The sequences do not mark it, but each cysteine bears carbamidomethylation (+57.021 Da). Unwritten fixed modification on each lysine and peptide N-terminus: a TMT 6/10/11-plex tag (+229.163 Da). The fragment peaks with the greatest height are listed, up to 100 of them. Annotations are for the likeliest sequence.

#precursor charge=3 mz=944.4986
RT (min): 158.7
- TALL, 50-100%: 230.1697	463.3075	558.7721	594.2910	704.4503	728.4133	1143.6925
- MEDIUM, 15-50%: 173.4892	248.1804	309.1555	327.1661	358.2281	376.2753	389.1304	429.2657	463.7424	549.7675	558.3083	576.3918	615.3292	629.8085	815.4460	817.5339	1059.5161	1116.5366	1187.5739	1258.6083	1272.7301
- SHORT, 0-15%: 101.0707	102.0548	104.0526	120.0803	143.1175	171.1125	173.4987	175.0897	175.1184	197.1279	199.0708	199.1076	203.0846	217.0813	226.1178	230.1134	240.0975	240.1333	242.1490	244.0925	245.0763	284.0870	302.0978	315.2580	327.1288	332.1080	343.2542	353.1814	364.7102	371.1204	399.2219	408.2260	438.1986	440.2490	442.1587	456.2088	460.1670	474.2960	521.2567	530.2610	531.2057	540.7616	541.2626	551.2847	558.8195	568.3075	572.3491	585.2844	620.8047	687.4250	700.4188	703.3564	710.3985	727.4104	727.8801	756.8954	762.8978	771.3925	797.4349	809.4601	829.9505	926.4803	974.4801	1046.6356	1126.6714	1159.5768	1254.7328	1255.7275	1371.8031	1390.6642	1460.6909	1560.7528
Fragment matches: 101.07 (Q immonium); 102.05 (E immonium); 104.05 (M immonium); 143.12 (int. GL-28); 171.11 (int. GL); 175.09 (int. AM-28); 199.07 (int. SE-18); 199.11 (int. PT); 203.08 (int. AM); 217.08 (int. SE); 230.11 (int. TQ); 230.17 (whole tag); 242.15 (int. QI); 244.09 (int. DGA); 245.08 (int. ED); 284.09 (int. EDG-18); 302.10 (int. EDG); 309.16 (int. PTQ-18); 327.17 (int. PTQ); 332.11 (int. SED); 358.23 (b1); 376.28 (y1); 389.13 (int. SEDG); 429.27 (b2); 440.25 (int. PTQI); 456.21 (int. EPTQ); 463.31 (y2); 558.31 (b3); 568.31 (int. PTQIQ); 572.35 (y8^2); 576.39 (y3); 615.33 (b4); 687.43 (y4-17); 700.42 (a5); 704.45 (y4); 710.40 (b5-18); 728.41 (b5); 797.43 (b6-18); 815.45 (b6); 817.53 (y5); 926.48 (b7-18); 1046.64 (y7); 1059.52 (b8); 1116.54 (b9); 1126.67 (y8-17); 1143.69 (y8); 1159.58 (a10); 1187.57 (b10); 1254.73 (y9-18); 1255.73 (y9-18 13C); 1258.61 (b11); 1272.73 (y9); 1371.80 (y10); 1460.69 (b13)
Proposed sequence: QAEGLSEDGAAMAVEPTQIQLSK
Assignment confidence: 99%
Mods: only the fixed ones; Molecular formula: C115[13C]8H205N29[15N]2O42S; Stretches of unproven order: E7-D8, M12-A13, T17-Q18

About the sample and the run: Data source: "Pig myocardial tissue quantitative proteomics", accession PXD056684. The sample originates from Sus scrofa domesticus. enzyme=trypsin. Instrument and fragmentation method: Orbitrap Fusion, HCD.